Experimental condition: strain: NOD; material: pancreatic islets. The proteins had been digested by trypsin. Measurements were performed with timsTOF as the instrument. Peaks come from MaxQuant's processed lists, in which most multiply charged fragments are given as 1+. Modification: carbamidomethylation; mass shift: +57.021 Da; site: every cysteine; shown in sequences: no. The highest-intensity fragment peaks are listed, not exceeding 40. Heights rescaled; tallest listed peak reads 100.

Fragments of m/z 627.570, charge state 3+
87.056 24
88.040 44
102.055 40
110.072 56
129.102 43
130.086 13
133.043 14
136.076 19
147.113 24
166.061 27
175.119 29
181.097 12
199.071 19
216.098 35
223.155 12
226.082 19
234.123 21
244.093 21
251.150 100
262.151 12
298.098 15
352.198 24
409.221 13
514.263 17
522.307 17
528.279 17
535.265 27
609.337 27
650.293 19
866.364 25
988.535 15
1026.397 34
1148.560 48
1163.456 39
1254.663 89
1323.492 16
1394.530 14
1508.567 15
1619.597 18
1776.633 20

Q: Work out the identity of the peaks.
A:
87.06 a1
88.04 immonium D
102.06 immonium E
110.07 immonium H
133.04 immonium C(cam)
175.12 y1
216.10 a2
226.08 b2-H2O
244.09 b2
262.15 y2
535.27 y4
650.29 y5
866.36 y7
1026.40 y8
1163.46 y9
1323.49 y10
1394.53 y11
1508.57 y12
1619.60 y13-H2O

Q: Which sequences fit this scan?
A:
- NEENACHCSEDCLSR (99%)

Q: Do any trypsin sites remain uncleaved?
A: None present.

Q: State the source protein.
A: Autotaxin (Enpp2, Q9R1E6), residues 112 to 126.